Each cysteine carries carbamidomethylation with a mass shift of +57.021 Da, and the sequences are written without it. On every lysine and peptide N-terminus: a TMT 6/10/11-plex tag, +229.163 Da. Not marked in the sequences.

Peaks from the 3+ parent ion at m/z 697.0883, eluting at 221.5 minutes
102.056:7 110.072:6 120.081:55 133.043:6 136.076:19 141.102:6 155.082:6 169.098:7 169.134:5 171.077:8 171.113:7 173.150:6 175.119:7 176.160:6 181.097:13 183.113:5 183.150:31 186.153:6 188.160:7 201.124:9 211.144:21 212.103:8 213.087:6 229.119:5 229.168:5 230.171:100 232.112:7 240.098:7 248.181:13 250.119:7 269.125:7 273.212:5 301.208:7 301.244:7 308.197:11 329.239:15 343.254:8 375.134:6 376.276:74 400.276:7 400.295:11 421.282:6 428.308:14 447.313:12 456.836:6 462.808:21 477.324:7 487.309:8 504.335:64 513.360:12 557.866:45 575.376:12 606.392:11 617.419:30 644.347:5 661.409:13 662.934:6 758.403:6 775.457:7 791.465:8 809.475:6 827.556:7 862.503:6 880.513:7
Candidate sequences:
#1 VVFFSAPTSPPLLGAK [secure]
Share of listed intensity explained: 53%
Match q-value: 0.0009
Observed mass: 2088.243 Da
Annotated peaks:
ion	m/z
Imm-F	120.081
whole tag	230.171
a1+	301.244
internal PPL	308.197
b1+	329.239
y1+	376.276
internal PPLL	421.282
b2+	428.308
y2+	447.313
y7++	462.808
y3-NH3+	487.309
y3+	504.335
b3+	575.376
y4+	617.419
b5-H2O+	791.465
b5+	809.475
y6+	827.556
b6-H2O+	862.503
b6+	880.513

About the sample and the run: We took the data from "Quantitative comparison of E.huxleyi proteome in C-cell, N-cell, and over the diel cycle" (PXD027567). The origin of the sample is Emiliania huxleyi. For digestion, trypsin was used. The measurements used Q Exactive HF as the mass spectrometer and HCD for fragmentation.